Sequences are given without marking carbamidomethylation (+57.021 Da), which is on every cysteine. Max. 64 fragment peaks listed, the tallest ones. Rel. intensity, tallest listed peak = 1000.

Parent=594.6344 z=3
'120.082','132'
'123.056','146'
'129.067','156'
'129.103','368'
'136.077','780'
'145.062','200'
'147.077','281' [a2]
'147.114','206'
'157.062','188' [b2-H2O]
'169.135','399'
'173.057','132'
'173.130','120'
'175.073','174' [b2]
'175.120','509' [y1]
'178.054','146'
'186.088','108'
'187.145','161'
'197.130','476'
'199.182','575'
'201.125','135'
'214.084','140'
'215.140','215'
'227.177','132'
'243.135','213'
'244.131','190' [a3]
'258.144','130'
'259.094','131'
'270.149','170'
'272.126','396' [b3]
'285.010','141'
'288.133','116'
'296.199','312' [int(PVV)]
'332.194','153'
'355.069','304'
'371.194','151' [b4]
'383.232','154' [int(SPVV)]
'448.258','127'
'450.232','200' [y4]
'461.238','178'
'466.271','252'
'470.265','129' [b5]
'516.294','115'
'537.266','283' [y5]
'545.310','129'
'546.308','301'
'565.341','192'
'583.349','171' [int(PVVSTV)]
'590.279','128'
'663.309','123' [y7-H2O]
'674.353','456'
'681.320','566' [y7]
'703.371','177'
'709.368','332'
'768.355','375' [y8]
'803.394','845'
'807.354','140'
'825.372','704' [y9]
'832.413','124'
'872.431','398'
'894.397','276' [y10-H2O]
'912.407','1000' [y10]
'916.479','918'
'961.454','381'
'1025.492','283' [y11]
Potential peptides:
- SSPVVSTVLSGSSGSSSTR | 99%
Modifications: none
Formula: C71H124N22O31
Monoisotopic mass: 1780.8803 Da
Intensity explained: 36%
Bond coverage: 12 of 18
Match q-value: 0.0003
Species: Homo sapiens
Neutral mass: 1780.881 Da
Stretches of unproven order: S6-V8, S13-G14, S16-T18

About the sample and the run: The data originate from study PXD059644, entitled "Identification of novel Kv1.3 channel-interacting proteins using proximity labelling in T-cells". The sample was taken from Homo sapiens. Experimental condition: strain: Jurkat clone E6-1; material: cells; medium: RPMI-1640 with 10% FBS. Proteins were digested with trypsin. The spectra were recorded on Q Exactive. Fragment m/z values are singly charged equivalents where a charge could be assigned, and as recorded otherwise.